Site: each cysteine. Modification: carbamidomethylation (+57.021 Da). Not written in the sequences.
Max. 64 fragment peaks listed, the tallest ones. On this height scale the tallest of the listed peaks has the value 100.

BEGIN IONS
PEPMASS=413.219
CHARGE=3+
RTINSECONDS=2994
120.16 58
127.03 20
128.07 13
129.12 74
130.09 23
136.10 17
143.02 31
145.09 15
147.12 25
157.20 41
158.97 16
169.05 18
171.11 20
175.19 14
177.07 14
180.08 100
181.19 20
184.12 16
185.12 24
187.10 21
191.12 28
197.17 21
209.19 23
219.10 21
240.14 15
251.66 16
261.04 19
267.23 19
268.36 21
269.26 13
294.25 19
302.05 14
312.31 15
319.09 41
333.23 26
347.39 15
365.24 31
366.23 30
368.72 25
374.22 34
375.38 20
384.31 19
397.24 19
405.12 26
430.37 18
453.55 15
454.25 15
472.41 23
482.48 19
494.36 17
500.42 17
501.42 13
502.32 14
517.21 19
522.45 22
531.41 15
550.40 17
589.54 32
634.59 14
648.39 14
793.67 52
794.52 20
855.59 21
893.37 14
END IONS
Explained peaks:
y1 +K 147.12
y2 +F 294.25
y3 +A 365.24
y5 +SH 589.54
y7 +GF 793.67
y7^2 397.24
y8^2 +L 454.25
y1-H2O 129.12
b5^2 or y4^2 251.66
y6^2 or b7^2 368.72
y4 or b5 502.32
Imm-F 120.16
y7+i 794.52
Peptide: IM[Oxidation]ALGFSHAFK [99%]
Theoretical neutral mass: 1236.6325 Da | Bonds covered: 6 of 10 | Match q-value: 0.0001 | Protein's organism: Methylorubrum extorquens | Order not fixed by the main ion series: I1-A3, G5-F6, S7-H8

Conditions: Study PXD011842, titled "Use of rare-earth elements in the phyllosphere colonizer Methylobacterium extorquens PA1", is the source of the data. organism=Methylorubrum extorquens PA1. Experimental condition: strain: PA1; material: bacterial cells. Proteins were cut into peptides with trypsin. Which instrument and fragmentation? Orbitrap Fusion and HCD. Expect fragment mass errors of up to 0.5 m/z.